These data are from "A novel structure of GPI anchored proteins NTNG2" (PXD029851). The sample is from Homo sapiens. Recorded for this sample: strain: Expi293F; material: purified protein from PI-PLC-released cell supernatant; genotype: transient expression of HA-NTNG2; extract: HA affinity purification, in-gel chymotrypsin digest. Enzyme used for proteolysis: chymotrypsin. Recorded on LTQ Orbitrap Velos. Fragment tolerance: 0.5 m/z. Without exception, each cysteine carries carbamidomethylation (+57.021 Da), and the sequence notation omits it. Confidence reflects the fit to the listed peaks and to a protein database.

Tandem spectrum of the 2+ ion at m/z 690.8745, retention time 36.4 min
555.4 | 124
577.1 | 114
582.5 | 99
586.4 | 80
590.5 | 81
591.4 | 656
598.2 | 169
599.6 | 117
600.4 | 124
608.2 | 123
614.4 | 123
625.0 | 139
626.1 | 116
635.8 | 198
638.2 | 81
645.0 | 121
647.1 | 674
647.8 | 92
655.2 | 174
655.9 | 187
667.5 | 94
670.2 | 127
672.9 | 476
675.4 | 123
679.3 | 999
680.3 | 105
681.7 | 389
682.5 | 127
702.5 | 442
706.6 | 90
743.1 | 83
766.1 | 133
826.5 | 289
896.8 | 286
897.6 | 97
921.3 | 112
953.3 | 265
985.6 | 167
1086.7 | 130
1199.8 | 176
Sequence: VLNVEFPSVTLY
Conf.: firm, 99%
Mods: none; Molecular formula: C66H101N13O19; Monoisotopic mass: 1379.7337 Da; Bond coverage: 6 of 11; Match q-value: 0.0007; Taxon: Homo sapiens; Precursor neutral mass: 1379.734 Da
Fragment assignments:
y(5): 582.5
y(6): 679.3
y(7): 826.5
b(5): 555.4
b(6): 702.5
b(9): 985.6
b(10): 1086.7
b(11): 1199.8
p-H2O 2+: 681.7
y(6) 13C: 680.3